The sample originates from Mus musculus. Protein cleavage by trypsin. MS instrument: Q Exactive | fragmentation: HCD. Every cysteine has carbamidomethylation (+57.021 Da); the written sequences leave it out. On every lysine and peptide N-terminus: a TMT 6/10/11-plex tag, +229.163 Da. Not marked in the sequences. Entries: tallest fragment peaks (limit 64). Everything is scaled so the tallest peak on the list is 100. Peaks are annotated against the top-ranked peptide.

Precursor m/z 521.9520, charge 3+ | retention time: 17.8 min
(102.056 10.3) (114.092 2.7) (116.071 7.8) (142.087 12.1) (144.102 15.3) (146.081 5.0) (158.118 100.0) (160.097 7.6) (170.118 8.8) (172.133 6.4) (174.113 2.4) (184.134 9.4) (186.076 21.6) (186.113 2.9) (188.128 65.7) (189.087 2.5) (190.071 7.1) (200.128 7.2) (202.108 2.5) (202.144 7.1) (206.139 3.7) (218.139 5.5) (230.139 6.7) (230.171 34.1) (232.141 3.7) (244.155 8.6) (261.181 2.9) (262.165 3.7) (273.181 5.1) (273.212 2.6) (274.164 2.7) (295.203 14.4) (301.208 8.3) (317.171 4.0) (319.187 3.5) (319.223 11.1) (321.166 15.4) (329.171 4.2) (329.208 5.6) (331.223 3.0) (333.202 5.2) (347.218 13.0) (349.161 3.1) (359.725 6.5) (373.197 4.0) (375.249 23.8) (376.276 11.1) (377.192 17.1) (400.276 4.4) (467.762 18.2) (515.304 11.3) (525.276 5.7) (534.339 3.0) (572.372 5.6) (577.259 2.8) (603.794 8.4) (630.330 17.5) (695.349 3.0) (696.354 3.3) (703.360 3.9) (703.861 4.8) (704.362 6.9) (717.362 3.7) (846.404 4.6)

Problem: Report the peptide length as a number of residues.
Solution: Its length is 10 residues.

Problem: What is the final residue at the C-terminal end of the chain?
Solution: K, that is, lysine.

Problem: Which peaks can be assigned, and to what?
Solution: 376.276 -> y1; 295.203 -> y3^2; 359.725 -> y4^2; 467.762 -> y6^2; 525.276 -> y7^2; 301.208 -> b1; 400.276 -> b2; 515.304 -> b3; 630.330 -> b4; 717.362 -> b5; 846.404 -> b6; 572.372 -> y3-NH3; 273.212 -> a1; 102.056 -> Imm-E; 230.171 -> intact tag

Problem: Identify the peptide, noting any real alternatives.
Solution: AVDDSEEGRK
Reliability: very strong, 99%
Also possible: none found

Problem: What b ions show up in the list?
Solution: b1, b2, b3, b4, b5 and b6.